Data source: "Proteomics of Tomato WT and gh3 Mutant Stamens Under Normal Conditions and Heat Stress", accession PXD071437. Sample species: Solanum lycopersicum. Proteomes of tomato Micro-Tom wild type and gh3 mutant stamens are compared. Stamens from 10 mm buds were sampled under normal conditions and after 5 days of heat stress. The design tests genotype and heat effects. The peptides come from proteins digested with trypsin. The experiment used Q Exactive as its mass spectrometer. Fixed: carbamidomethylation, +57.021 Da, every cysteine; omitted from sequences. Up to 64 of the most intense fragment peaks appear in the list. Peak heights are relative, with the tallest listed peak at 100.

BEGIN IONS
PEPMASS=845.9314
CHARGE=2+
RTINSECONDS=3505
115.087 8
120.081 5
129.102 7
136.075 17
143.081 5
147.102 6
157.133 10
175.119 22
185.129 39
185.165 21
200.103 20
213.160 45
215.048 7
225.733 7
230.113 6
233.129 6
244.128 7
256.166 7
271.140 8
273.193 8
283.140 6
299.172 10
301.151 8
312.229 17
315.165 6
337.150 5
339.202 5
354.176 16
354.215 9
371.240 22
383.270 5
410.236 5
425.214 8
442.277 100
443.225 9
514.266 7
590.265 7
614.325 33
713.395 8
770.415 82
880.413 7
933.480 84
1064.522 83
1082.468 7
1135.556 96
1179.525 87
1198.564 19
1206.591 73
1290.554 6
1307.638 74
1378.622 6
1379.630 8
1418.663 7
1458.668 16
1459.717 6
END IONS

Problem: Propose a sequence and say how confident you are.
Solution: IAAQTAAMYGVGDAPVR
Chance of being right: 99%

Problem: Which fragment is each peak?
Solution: 442.277 = y4 | 1135.556 = y11 | 933.480 = y9 | 1064.522 = y10 | 770.415 = y8 | 1307.638 = y13 | 1206.591 = y12 | 185.129 = b2 | 614.325 = y6 | 175.119 = y1 | 371.240 = y3 | 200.103 = AQ internal | 136.075 = imm(Y) | 157.133 = a2 | 354.215 = y3-17 | 713.395 = y7 | 271.140 = AAQ internal | 115.087 = AA-28 internal | 301.151 = AQT internal | 1418.663 = y14-17 | 244.128 = TAA internal | 256.166 = b3 | 283.140 = AQT-18 internal | 230.113 = QT internal | 143.081 = AA internal